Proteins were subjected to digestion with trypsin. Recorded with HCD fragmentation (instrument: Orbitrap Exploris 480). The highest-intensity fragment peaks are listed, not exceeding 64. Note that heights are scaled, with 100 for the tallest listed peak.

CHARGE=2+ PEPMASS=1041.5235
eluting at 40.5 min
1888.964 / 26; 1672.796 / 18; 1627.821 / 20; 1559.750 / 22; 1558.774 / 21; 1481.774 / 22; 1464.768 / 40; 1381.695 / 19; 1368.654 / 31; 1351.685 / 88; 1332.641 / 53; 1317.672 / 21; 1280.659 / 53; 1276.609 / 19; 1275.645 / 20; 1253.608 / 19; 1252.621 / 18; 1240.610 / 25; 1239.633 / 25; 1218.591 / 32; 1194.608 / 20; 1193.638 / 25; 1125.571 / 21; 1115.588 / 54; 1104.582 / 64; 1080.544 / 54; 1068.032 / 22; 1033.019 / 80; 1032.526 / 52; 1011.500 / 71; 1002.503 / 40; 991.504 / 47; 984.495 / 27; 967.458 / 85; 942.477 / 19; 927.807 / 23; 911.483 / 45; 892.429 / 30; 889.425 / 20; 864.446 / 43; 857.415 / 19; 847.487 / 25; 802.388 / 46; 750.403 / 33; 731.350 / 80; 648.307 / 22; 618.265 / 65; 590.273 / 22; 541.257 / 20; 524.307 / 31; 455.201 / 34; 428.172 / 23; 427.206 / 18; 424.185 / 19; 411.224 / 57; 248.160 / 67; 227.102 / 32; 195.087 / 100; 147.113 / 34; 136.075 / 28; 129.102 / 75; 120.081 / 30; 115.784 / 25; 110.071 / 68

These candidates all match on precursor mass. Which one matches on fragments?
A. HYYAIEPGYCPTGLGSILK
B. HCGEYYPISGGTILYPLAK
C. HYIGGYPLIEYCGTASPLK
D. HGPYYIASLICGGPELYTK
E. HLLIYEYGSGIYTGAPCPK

D (HGPYYIASLICGGPELYTK).

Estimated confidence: near certain, 99%
Fragment matches:
y1	147.113
y2	248.160
y3	411.224
y4	524.307
y6	750.403
y8	864.446
y9	967.458
y10	1080.544
y11	1193.638
y12	1280.659
y13	1351.685
y14	1464.768
y15	1627.821
b2	195.087
b4	455.201
b5	618.265
b6	731.350
b7	802.388
b8	889.425
b9	1002.503
b10	1115.588
b11	1218.591
b13	1332.641
y1-H2O	129.102
b9-H2O	984.495
a4	427.206
a5	590.273
parent-H2O²⁺	1032.526
parent-NH3²⁺	1033.019
internal PE	227.102
internal PYY	424.185
H immonium	110.071
Y immonium	136.075